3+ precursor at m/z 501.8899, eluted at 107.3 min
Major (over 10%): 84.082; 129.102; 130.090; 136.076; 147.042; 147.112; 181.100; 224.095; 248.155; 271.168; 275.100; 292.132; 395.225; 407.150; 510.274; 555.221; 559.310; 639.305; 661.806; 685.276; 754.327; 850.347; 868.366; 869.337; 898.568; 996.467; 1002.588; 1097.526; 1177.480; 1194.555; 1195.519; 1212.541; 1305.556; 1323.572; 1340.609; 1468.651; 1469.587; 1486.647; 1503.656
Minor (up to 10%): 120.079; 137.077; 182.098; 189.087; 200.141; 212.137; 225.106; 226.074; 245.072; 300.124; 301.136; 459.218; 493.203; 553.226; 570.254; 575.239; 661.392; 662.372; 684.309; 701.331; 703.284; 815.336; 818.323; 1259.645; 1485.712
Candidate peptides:
1. YQDTKNDEDFTK	99%
Elemental formula: C64H94N16O26; Intensity explained: 65%; Bonds covered: 11 of 11; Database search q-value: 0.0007; Residues whose order the peaks leave open: none
What each peak is:
84.082: imm K-NH3
120.079: imm F
129.102: y1-H2O+
130.090: y1-NH3+
136.076: imm Y
137.077: imm Y M+1
147.112: y1+
248.155: y2+
275.100: b2-NH3+
292.132: b2+
395.225: y3+
407.150: b3+
459.218: int DTKN
510.274: y4+
555.221: b9++
639.305: y5+
661.806: y11-H2O++
754.327: y6+
850.347: y7-H2O+
868.366: y7+
996.467: y8+
1097.526: y9+
1194.555: y10-H2O+
1195.519: y10-NH3+
1212.541: y10+
1323.572: y11-NH3+
1340.609: y11+
1503.656: prec+

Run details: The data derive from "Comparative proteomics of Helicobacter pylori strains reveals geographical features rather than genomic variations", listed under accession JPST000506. Conditions of this sample: organism: Helicobacter pylori. Digestion of the proteins employed trypsin.